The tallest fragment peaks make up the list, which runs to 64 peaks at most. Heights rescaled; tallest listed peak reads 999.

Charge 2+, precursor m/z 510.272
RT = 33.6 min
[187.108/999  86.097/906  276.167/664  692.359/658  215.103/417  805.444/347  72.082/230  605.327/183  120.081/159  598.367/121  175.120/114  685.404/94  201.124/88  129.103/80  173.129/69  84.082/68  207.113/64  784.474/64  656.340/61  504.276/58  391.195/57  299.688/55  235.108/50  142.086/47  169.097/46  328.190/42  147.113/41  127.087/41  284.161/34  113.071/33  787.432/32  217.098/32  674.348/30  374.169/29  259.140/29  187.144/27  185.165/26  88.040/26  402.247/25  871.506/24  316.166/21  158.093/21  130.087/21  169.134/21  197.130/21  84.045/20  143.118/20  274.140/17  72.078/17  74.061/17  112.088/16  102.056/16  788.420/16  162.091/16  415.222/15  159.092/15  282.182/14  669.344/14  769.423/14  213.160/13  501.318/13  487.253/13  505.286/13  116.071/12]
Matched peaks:
y1: 175.12
y2: 276.17
y3: 391.20
y4: 504.28
y5: 605.33
y6: 692.36
y7: 805.44
b2: 215.10
b3: 328.19
b4: 415.22
y1-NH3: 158.09
y2-NH3: 259.14
y3-NH3: 374.17
y4-NH3: 487.25
y6-H2O: 674.35
y7-H2O: 787.43
y7-NH3: 788.42
a1: 88.04
a2: 187.11
internal IS-CO: 173.13
internal VI-CO: 185.17
internal IS: 201.12
internal VI: 213.16
Imm-V: 72.08
Imm-T: 74.06
Imm-L/I: 86.10
Imm-R-NH3: 112.09
Peptide: DVISTIDTR
How sure: secure
PTMs: none | Chemical formula: C42H74N12O17 | Source protein: Adenylate kinase (ADK1, A0A2H3H241) | Location: 13-21 | Protein's organism: Gibberella zeae | Observed mass: 1018.529 Da

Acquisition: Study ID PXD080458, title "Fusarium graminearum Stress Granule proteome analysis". The sample originates from Fusarium graminearum. The sample: extract: stress granule-enriched fraction. Digestion was done with trypsin. MS instrument: Q Exactive.